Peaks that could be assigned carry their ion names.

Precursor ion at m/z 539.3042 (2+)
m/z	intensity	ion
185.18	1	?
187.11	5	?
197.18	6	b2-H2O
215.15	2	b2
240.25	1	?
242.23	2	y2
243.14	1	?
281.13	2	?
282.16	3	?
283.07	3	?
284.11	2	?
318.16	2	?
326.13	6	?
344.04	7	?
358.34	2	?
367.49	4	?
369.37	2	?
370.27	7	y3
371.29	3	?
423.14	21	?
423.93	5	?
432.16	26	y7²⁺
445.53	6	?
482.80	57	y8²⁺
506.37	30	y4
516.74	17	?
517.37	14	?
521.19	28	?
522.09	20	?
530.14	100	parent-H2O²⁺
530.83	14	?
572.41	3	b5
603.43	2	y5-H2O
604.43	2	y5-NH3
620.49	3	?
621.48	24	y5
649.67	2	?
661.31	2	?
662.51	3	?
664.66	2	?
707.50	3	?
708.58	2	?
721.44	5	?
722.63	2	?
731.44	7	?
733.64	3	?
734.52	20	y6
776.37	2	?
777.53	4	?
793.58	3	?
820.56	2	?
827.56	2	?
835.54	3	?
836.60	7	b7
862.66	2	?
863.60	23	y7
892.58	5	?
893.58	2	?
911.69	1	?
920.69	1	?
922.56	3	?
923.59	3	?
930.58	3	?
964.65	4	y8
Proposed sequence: ITEIDK[Label:13C(6)15N(2)]QGR[Label:13C(6)15N(4)] (very high, 99%)
Mass error: -0.6 ppm
Precursor neutral mass: 1076.594 Da

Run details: Sample source (organism): Staphylococcus aureus subsp. aureus str. Newman. Conditions of this sample: strain: Newman; material: cells; medium: chemically defined medium without methionine; treatment: methionine addition after methionine deprivation; dose: 10 mM methionine. The digestion used trypsin. Fragment masses are of low resolution, good to about 0.5 m/z.